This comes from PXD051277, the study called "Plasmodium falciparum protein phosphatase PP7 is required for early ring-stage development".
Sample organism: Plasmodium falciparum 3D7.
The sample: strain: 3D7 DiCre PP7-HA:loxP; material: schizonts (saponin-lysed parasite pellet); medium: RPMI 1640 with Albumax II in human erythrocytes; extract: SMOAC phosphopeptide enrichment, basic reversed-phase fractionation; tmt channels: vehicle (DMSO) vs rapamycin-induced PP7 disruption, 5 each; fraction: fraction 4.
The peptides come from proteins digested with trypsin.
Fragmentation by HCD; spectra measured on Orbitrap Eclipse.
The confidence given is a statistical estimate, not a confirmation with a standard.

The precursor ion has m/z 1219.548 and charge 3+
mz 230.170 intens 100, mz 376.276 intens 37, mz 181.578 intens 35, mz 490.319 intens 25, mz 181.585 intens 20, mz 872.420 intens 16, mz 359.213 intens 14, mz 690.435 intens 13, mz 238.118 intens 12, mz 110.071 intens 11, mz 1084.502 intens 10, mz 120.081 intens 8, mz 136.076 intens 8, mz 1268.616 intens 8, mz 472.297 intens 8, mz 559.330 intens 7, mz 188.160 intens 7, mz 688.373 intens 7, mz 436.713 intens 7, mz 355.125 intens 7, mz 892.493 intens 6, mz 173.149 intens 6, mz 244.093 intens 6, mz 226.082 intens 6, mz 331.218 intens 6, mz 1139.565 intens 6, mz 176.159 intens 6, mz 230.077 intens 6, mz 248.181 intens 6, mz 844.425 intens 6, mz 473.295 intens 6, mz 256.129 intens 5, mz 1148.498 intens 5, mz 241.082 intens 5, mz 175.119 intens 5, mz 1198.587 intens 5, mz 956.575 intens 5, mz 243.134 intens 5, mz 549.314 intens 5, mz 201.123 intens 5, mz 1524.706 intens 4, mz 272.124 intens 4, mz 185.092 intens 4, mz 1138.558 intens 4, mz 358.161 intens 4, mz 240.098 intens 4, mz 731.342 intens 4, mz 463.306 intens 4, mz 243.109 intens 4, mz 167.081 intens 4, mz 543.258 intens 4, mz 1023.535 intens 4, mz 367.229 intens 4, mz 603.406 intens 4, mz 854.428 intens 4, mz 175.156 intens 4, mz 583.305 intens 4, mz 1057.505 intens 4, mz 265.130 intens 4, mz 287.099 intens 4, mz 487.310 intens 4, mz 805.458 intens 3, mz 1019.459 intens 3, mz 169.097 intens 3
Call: [TMT6plex]-ELSES[Phospho]DM[Oxidation]ELLNQENDGFLEDMSDSINK[TMT6plex]
Confidence: 99%
Modifications: a TMT 6/10/11-plex tag on the N-terminus, phosphorylation on S5, oxidation on M7 and a TMT 6/10/11-plex tag on K27
Elemental formula: C143[13C]8H241N34[15N]2O62PS2
Theoretical neutral mass: 3655.6200 Da
Intensity explained: 51%
Backbone bonds with an ion: 12 of 26
Peak labels: 120.081 (imm(F)); 230.170 (whole tag); 287.099 (internal-NDG); 331.218 (a1+); 358.161 (internal-LED); 359.213 (b1+); 376.276 (y1+); 472.297 (b2+); 473.295 (y2-NH3+); 490.319 (y2+); 559.330 (b3+); 603.406 (y3+); 688.373 (b4+); 690.435 (y4+); 805.458 (y5+); 872.420 (b6-H3PO4+); 892.493 (y6+); 1019.459 (b7-H3PO4+); 1023.535 (y7+); 1138.558 (y8+); 1139.565 (y8+ isotope); 1148.498 (b8-H3PO4+)